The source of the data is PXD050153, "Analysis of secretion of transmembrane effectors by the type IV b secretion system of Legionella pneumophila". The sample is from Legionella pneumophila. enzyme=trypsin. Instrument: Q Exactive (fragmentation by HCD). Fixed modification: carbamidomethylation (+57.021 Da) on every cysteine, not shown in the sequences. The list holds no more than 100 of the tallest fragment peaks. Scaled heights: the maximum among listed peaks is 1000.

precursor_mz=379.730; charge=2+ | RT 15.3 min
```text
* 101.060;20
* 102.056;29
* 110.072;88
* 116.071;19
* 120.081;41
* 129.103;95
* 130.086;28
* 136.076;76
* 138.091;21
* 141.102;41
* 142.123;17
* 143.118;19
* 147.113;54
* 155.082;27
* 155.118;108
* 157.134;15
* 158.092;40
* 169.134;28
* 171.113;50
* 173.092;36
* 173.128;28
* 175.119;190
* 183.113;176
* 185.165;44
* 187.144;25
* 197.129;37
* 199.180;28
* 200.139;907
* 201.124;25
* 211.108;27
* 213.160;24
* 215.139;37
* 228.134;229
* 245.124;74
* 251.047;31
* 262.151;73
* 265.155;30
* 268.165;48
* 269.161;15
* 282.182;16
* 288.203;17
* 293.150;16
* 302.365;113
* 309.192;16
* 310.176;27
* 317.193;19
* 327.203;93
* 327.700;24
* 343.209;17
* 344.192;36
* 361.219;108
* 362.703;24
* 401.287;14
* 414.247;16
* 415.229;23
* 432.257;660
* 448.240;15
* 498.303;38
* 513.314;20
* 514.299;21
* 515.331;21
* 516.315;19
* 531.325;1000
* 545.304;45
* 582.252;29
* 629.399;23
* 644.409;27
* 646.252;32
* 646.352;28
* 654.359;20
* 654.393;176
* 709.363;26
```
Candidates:
  NLVAVSR | secure
PTMs: none
Matched intensity: 66%
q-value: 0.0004
Residues whose order the peaks leave open: none
Explained peaks:
143.12,internal-VA-CO
158.09,y1-NH3
171.11,internal-VA
175.12,y1
185.17,internal-LV-CO
200.14,a2
211.11,b2-NH3
213.16,internal-LV
228.13,b2
245.12,y2-NH3
262.15,y2
309.19,b3-H2O
310.18,b3-NH3
327.20,b3
343.21,y3-H2O
344.19,y3-NH3
361.22,y3
414.25,y4-H2O
415.23,y4-NH3
432.26,y4
513.31,y5-H2O
514.30,y5-NH3
531.33,y5
644.41,y6